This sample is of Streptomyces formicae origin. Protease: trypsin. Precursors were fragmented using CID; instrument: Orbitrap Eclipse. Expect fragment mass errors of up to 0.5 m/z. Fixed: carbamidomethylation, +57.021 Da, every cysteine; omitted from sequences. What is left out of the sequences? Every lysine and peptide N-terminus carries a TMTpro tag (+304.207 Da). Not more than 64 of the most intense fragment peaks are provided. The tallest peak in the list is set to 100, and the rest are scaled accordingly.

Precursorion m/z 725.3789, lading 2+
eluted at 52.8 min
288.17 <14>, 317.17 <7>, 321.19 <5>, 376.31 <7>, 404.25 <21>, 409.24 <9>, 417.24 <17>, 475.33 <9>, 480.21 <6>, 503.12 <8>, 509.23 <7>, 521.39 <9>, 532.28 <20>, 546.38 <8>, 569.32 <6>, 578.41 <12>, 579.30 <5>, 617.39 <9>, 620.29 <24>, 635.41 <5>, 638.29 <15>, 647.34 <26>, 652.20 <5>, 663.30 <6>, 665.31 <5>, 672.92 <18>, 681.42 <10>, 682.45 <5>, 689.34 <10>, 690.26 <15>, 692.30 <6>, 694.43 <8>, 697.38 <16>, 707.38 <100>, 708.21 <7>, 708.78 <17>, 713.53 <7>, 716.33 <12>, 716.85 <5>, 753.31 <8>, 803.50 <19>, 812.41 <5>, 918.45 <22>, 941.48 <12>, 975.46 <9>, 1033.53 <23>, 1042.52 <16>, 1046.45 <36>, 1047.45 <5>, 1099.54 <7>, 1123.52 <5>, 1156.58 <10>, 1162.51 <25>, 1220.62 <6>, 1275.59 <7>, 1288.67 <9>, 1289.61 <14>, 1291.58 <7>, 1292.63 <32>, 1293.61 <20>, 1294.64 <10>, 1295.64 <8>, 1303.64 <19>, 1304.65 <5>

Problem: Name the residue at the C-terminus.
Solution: R, arginine.

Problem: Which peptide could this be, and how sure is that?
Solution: VAAAADDDELR
Assignment confidence: confident, 99%

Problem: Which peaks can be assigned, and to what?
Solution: {"y2": 288.17, "a1": 376.31, "b1": 404.25, "y3": 417.24, "b2": 475.33, "y4": 532.28, "b3": 546.38, "b4": 617.39, "y5": 647.34, "precursor-18^2+": 716.33, "b6": 803.50, "b7": 918.45, "y9": 975.46, "b8": 1033.53, "y10": 1046.45, "y10 isotope": 1047.45, "b9": 1162.51, "b10": 1275.59}

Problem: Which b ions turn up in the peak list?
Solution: b1, b2, b3, b4, b6, b7, b8, b9 and b10.